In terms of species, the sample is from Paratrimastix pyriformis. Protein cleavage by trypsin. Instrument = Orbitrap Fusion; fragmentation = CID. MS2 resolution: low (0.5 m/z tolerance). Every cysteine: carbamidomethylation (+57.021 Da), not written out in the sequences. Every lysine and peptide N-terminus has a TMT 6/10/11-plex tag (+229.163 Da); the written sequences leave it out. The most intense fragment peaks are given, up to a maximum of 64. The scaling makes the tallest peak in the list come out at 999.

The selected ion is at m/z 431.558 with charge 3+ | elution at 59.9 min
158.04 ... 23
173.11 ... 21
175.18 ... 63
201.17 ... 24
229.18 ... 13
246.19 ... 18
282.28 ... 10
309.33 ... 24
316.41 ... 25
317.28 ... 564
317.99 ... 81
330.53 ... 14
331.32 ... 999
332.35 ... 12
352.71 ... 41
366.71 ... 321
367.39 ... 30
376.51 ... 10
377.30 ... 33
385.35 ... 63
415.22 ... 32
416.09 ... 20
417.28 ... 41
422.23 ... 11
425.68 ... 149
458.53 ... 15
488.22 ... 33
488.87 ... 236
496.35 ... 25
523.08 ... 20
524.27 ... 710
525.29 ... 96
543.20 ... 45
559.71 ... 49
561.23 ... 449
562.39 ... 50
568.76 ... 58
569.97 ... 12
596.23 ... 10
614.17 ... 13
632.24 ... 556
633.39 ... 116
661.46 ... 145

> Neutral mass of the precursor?
1291.652 Da, from (m/z − 1.00728) × 3.

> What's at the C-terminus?
Residue: arginine (R).

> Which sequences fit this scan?
FFHAEDAAR 0.99

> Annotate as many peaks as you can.
b(3)^2+ = 331.32; b(7)^2+ or b(2) = 524.27; y(3) = 317.28; y(6) = 632.24; y(5) = 561.23; b(4)^2+ = 366.71; b(6)^2+ = 488.87; precursor-H2O^3+ = 425.68; b(3) = 661.46; y(1) = 175.18; y(7)^2+ = 385.35; y(5) isotope = 562.39; b(1) = 377.30; y(4)-NH3 = 415.22; a(2) = 496.35

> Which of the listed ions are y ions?
y1, y3, y5, y6 and y7.